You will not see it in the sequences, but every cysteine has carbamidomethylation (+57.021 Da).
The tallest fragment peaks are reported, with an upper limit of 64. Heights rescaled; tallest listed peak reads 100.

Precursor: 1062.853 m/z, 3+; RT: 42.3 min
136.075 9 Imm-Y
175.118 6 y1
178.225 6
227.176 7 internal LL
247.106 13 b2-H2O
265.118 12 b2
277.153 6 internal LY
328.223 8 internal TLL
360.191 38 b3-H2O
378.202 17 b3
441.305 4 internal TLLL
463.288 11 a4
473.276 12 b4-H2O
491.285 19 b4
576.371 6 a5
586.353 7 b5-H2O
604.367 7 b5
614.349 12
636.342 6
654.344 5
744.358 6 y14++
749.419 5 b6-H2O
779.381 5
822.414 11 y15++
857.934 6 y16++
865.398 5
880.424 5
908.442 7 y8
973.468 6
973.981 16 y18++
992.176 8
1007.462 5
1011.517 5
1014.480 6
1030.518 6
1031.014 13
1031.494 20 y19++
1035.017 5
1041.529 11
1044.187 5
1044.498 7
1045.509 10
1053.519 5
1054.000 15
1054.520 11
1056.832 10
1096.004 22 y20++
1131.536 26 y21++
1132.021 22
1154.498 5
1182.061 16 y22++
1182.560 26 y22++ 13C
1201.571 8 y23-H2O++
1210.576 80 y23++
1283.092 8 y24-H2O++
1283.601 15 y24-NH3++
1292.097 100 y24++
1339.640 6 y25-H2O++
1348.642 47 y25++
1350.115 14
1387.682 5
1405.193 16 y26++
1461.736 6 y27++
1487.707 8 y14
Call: YTLLLYGTAEDMTARPTGPQVTSSACVQR
Match confidence: very strong
Other candidates: none found
Modified residues: only the fixed ones
Explained intensity: 75%
Neutral mass: 3185.537 Da
Order taken from the database: Y1-T2, M12-T13, P16-V21, T22-Q28

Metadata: Recorded for this sample: run type: standard. Precursor fragmentation: HCD. These are synthetic peptides, not a digest.